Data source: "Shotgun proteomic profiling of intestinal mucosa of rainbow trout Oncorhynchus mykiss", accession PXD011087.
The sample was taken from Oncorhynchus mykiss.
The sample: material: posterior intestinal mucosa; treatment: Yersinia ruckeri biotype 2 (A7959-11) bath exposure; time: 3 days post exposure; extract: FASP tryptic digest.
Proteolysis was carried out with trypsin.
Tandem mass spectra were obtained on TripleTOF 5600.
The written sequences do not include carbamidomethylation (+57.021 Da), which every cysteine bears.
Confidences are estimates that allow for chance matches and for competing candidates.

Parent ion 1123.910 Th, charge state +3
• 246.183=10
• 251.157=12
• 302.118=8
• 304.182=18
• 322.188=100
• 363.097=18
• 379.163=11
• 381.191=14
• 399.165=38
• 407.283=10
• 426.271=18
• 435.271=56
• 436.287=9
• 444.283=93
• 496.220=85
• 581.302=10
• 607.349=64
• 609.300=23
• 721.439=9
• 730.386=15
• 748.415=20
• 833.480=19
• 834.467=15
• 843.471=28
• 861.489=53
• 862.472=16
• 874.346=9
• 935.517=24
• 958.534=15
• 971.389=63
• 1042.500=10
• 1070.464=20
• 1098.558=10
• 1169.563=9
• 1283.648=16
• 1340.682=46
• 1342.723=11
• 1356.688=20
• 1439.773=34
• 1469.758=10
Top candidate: ALHIPDTLPPWDICSDVVGGQYTNIYPTVK [probable, 90%]
Bond coverage: 14 of 29
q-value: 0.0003
Order taken from the database: A1-H3, P5-L8, P10-D12, C14-V17, G20-Y22, N24-I25, P27-T28, V29-K30
Peaks accounted for: y2 (246.183) | y5(2+) (304.182) | b3 (322.188) | internal-CSD (363.097) | internal-YTN (379.163) | internal-PPW (381.191) | internal-PWD (399.165) | y4-H2O (426.271) | b4 (435.271) | y4 (444.283) | internal-PPWD (496.220) | y5 (607.349) | internal-PPWDI (609.300) | b7-H2O (730.386) | y7 (834.467) | b8-H2O (843.471) | b8 (861.489) | y8 (935.517) | b9 (958.534) | y11 (1283.648) | y12 (1340.682) | b12 (1356.688) | y13 (1439.773) | b13 (1469.758)